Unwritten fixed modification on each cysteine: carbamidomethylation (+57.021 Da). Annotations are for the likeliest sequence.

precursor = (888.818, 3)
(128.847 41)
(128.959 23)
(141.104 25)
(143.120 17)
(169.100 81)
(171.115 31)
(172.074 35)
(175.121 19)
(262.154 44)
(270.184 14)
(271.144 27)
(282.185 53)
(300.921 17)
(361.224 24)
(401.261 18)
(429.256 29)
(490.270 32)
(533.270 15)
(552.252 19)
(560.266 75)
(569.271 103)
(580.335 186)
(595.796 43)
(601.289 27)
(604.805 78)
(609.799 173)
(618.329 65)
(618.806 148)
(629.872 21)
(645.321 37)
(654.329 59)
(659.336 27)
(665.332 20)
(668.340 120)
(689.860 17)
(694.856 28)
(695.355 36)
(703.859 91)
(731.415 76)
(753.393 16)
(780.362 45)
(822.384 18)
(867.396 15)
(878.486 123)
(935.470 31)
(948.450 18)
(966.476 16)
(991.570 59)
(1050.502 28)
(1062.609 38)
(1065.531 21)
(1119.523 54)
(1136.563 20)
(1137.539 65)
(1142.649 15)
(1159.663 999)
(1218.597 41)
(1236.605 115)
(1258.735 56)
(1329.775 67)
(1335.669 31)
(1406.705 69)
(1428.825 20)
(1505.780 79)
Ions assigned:
mz,ion
141.104,PA-CO internal
143.120,VA-CO internal
169.100,PA internal
171.115,VA internal
172.074,b2
175.121,y1
262.154,y2
270.184,VVA internal
271.144,b3
282.185,PAL internal
361.224,y3
429.256,PALF internal
490.270,y4
552.252,PSHTE internal
560.266,b11-H2O^2
569.271,b11^2
580.335,y10^2
609.799,b12-H2O^2
618.329,y5
618.806,b12^2
629.872,y11^2
659.336,b13-H2O^2
665.332,PSHTEI internal
668.340,b13^2
694.856,b14-H2O^2
695.355,b14-H2O^2 iso1
703.859,b14^2
731.415,y6
753.393,b15^2
822.384,b8
878.486,y7
935.470,b9
991.570,y8
1050.502,b10
1062.609,y9
1119.523,b11-H2O
1137.539,b11
1159.663,y10
1218.597,b12-H2O
1236.605,b12
1258.735,y11
1329.775,y12
1335.669,b13
1406.705,b14
1505.780,b15
Potential peptides:
1. GNVPSHTEIDSVVAVPALFLQEVSR - high, 99%
Molecular formula: C118H190N32O38 | Backbone bonds with an ion: 19 of 24 | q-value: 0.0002 | Protein: Triosephosphate isomerase (tpiA, A0A1D2K0X9) | Residues: 28-52 | Precursor neutral mass: 2663.432 Da

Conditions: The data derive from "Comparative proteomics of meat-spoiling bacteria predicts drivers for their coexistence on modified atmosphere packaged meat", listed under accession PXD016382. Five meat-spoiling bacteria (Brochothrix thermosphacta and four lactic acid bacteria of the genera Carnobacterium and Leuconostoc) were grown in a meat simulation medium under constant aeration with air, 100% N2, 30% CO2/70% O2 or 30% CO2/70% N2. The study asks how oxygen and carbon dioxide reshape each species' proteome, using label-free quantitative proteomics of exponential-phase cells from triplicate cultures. Sample details: material: bacterial cells; medium: meat simulation medium; time: exponential growth phase. For digestion, trypsin was used. Mass spectrometer: Q Exactive HF-X. Fragmentation method: HCD.